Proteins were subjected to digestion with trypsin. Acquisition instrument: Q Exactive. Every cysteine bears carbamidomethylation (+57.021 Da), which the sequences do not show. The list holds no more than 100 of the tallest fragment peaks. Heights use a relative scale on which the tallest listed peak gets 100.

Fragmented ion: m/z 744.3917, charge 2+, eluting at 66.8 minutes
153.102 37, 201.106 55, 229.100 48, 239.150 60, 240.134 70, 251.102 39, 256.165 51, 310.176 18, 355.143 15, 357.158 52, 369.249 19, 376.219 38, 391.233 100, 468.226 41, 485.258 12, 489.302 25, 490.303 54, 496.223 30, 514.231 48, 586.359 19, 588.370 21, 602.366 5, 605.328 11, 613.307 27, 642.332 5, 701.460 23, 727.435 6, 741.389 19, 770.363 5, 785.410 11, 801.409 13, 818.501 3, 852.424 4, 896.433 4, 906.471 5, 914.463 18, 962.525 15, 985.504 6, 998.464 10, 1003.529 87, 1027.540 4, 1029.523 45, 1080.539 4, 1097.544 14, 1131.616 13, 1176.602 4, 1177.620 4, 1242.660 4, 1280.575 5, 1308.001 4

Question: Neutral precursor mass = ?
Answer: Evaluating 2 × (m/z − 1.00728) gives 1486.769 Da.

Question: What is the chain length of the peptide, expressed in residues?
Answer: 13 residues in total.

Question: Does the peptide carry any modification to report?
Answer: No modifications to list.

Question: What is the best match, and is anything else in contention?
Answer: PMQKPGMIDVPFK, firm

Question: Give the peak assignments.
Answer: y3 (391.233), y9 (1003.529), a2 (201.106), y4 (490.303), b3 (357.158), b2 (229.100), PGMID internal (514.231), b4-NH3 (468.226), b10 (1097.544), y10 (1131.616), b4 (485.258), y5 (605.328), b9 (998.464), y9-H2O (985.504), y8 (906.471), b7 (770.363), y11-NH3 (1242.660), b11-H2O (1176.602)

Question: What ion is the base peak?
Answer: At m/z 391.233 the ion is y3, which denotes the last 3 residues (PFK), charge 1+.

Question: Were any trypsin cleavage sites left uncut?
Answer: It has none.

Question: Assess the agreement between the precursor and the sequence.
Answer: Calculation gives m/z 744.3911, hence an error of +0.8 ppm.

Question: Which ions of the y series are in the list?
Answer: y3, y4, y5, y8, y9 and y10.